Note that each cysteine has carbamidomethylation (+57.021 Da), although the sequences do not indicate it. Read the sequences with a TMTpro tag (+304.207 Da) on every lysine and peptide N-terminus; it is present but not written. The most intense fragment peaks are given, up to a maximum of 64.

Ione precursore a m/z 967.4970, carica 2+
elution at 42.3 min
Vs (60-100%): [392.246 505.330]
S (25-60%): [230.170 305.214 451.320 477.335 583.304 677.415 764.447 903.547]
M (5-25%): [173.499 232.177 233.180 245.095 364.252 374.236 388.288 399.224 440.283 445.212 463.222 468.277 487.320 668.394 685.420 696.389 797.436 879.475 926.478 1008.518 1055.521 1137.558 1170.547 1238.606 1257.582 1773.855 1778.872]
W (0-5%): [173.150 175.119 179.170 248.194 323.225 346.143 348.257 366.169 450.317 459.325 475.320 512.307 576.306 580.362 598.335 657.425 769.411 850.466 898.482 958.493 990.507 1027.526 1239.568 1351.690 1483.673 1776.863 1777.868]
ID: YDITEEDSPEK
Estimated confidence: 99%
PTMs: only the fixed ones
Error: -1.0 ppm
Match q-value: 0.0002
Protein match: Phosphorylated adapter RNA export protein (Phax, Q63068)
Protein positions: 210-220
Protein's organism: Rattus norvegicus
Residues whose order the peaks leave open: none
Assigned peaks: 305.214 cleaved tag; 440.283 a1; 451.320 y1; 468.277 b1; 580.362 y2; 583.304 b2; 668.394 a3; 677.415 y3; 696.389 b3; 764.447 y4; 797.436 b4; 879.475 y5; 898.482 a5; 926.478 b5; 958.493 p-H2O(2+); 990.507 y6-H2O; 1008.518 y6; 1027.526 a6; 1055.521 b6; 1137.558 y7; 1170.547 b7; 1238.606 y8; 1239.568 b8-H2O; 1257.582 b8; 1351.690 y9; 1483.673 b10

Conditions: Sample: Rattus norvegicus. Sample details: material: whole brain. Digestion protease: trypsin. The measurements used Orbitrap Fusion as the mass spectrometer and HCD for fragmentation.